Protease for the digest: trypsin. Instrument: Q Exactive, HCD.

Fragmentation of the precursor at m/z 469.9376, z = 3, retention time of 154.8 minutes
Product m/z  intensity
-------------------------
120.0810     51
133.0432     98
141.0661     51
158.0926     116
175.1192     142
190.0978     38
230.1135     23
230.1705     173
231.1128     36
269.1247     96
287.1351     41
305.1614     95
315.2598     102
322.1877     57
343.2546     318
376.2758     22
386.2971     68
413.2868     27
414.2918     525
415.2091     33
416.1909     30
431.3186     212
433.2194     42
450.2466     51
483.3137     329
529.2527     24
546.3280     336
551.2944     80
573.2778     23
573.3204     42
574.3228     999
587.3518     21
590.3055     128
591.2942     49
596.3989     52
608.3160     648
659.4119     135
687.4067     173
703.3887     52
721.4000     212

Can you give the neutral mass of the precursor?
Applying (m/z − 1.00728) × 3 yields 1406.791 Da.

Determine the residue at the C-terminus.
Arginine, R.

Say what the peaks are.
y1 +R at 175.1192, y2 +F at 322.1877, y3 +Q at 450.2466, y4 +T at 551.2944, y5 +G at 608.3160, y6 +I at 721.4000, b1 +[+229.1629]-L at 343.2546, b2 +A at 414.2918, b3 +C[+57.0215] at 574.3228, b4 +I at 687.4067, y1-NH3 at 158.0926, y2-NH3 at 305.1614, y3-NH3 at 433.2194, y5-H2O at 590.3055, y5-NH3 at 591.2942, y6-H2O at 703.3887, a1 at 315.2598, a2 at 386.2971, a3 at 546.3280, a4 at 659.4119, internal TQ at 230.1135, internal GTQ-H2O at 269.1247, internal GTQ at 287.1351, immonium F at 120.0810, immonium C(cam) at 133.0432, tag ion at 230.1705

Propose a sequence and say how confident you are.
[+229.1629]-LAC[+57.0215]IIGTQFR
Match confidence: high, 99%

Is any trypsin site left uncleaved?
No missed cleavages.

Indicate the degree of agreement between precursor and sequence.
From the calculated m/z, 469.9375, an error of +0.2 ppm follows.

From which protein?
Myeloperoxidase (MPO, P05164), residues 661 to 670.

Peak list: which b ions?
b1, b2, b3 and b4.